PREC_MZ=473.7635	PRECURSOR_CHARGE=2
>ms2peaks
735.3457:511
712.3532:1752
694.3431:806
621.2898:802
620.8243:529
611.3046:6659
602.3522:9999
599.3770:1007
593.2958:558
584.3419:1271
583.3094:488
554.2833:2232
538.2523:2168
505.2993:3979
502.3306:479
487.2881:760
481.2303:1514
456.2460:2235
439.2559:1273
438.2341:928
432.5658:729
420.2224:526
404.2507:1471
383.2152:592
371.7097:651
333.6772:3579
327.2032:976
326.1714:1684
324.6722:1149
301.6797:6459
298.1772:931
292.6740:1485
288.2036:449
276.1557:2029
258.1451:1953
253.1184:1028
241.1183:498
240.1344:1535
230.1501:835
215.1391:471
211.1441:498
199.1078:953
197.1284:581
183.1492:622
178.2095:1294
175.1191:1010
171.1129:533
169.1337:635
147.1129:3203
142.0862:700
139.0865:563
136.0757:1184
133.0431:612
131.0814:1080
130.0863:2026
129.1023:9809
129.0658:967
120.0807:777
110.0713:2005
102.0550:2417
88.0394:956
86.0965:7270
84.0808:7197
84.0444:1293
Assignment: KELGN[Deamidated]KEK [0.99]
PTMs: deamidation on N5 | Molecular formula: C40H71N11O15 | Theoretical neutral mass: 945.5131 Da | Mass error: -0.7 ppm | Explained intensity: 35% | Stretches of unproven order: K1-E2, L3-N5
Fragment assignments: {"147.1129": "y1", "276.1557": "y2", "404.2507": "y3", "258.1451": "b2", "129.1023": "y1-H2O", "130.0863": "y1-NH3", "240.1344": "b2-H2O", "241.1183": "b2-NH3", "230.1501": "a2", "84.0444": "imm. E-H2O", "84.0808": "imm. K-NH3", "86.0965": "imm. L/I", "102.0550": "imm. E"}

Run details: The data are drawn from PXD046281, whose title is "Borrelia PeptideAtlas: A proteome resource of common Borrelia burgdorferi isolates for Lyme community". The biological source of the sample is Borreliella burgdorferi. Recorded for this sample: run type: fraction series; strain: B31-5A4; extract: total proteome, high pH reversed-phase fractionation; fraction: fraction 11.